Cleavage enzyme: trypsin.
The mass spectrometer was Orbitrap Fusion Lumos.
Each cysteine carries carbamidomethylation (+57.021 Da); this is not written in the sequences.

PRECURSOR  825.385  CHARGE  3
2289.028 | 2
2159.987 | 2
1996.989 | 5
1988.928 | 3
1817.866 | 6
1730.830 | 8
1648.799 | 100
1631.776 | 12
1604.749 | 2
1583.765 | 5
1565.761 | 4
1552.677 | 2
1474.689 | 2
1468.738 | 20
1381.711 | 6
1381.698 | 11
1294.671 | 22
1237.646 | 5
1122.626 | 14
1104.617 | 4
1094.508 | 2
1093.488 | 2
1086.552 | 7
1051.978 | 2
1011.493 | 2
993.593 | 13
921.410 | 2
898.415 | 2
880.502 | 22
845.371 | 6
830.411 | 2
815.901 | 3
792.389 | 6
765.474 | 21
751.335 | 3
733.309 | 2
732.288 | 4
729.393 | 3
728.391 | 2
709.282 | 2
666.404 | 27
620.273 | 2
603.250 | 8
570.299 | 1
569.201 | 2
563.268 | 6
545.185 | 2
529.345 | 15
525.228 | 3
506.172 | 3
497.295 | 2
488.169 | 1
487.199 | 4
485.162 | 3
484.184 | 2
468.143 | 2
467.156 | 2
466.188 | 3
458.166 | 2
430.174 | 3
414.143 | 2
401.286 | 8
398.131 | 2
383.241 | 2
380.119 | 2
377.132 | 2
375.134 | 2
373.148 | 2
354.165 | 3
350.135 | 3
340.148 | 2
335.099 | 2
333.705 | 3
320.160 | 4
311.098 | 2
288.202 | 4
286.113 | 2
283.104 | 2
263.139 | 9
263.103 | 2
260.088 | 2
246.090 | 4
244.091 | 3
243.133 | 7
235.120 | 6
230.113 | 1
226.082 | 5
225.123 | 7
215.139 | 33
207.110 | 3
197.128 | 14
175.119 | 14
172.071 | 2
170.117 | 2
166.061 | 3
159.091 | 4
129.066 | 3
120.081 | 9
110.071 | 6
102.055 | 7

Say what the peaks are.
175.119 [y1], 288.202 [y2], 401.286 [y3], 529.345 [y4], 666.404 [y5], 333.705 [y5++], 765.474 [y6], 383.241 [y6++], 880.502 [y7], 993.593 [y8], 497.295 [y8++], 1122.626 [y9], 1237.646 [y10], 1294.671 [y11], 1381.711 [y12], 1468.738 [y13], 1583.765 [y14], 792.389 [y14++], 1730.830 [y15], 1817.866 [y16], 1988.928 [y18], 1051.978 [y19++], 243.133 [b2], 1104.617 [y9-H2O], 1565.761 [y14-H2O], 225.123 [b2-H2O], 354.165 [b3-H2O], 525.228 [b5-H2O], 102.055 [a1], 215.139 [a2], 172.071 [NG internal], 226.082 [EN-H2O internal], 244.091 [EN internal], 260.088 [SGD internal], 263.103 [FD internal], 286.113 [NGN internal], 350.135 [SFD internal], 373.148 [NGNS internal], 110.071 [Imm-H], 120.081 [Imm-F]

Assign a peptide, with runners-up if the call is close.
EIENGNSFDSSGDELDVHQLLR 99%

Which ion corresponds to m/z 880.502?
m/z: 880.502 | Ion: y7 | Description: the last 7 residues (DVHQLLR), charge 1+

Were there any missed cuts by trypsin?
None present.

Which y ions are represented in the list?
y1, y2, y3, y4, y5, y6, y7, y8, y9, y10, y11, y12, y13, y14, y15, y16, y18 and y19.

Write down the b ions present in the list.
b2.